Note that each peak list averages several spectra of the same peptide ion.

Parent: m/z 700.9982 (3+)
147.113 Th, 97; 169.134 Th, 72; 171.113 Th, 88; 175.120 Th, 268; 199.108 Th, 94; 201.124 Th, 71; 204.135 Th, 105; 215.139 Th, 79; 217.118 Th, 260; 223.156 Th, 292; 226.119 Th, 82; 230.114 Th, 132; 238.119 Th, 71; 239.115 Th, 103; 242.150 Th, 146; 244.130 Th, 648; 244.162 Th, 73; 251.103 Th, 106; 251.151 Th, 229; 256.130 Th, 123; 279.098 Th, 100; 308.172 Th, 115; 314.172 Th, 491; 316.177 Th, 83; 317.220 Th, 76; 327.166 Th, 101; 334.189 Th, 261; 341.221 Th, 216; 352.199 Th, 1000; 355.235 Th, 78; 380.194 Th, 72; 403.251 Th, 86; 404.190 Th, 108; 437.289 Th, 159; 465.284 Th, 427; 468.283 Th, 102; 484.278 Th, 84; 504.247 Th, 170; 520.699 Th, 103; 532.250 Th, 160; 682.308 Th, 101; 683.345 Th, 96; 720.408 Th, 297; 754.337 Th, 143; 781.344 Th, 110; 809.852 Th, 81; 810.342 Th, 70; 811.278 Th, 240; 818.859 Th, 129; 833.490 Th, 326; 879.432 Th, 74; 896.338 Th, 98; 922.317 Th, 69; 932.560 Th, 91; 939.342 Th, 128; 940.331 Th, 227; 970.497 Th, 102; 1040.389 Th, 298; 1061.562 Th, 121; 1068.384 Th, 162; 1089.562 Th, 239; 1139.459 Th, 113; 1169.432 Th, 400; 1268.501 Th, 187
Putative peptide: ITHIPTGIVTQC[Glutathione]QNDR
Confidence: firm
Elemental formula: C85H141N27O31S2
Explained intensity: 53%
Source protein: Peptide chain release factor RF2 (prfB, P07012)
Species: Escherichia coli
Identified fragments: {"GI internal": 171.11, "y1": 175.12, "PT internal": 199.11, "VT internal": 201.12, "b2": 215.14, "HI-CO internal": 223.16, "TQ internal": 230.11, "PTG-H2O internal": 238.12, "TH internal": 239.12, "HI internal": 251.15, "PTG internal": 256.13, "b3-H2O": 334.19, "b3": 352.20, "y3": 404.19, "a4": 437.29, "b4": 465.28, "PTGIV internal": 468.28, "y4": 532.25, "b7": 720.41, "y12-H2O 2+": 809.85, "y12-NH3 2+": 810.34, "y12 2+": 818.86, "b8": 833.49, "y5-H2O": 922.32, "b9": 932.56, "y5": 940.33, "y6": 1068.38, "y7": 1169.43, "y8": 1268.50}

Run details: Sampled organism(s): Escherichia coli. For these spectra the fragmentation method was HCD.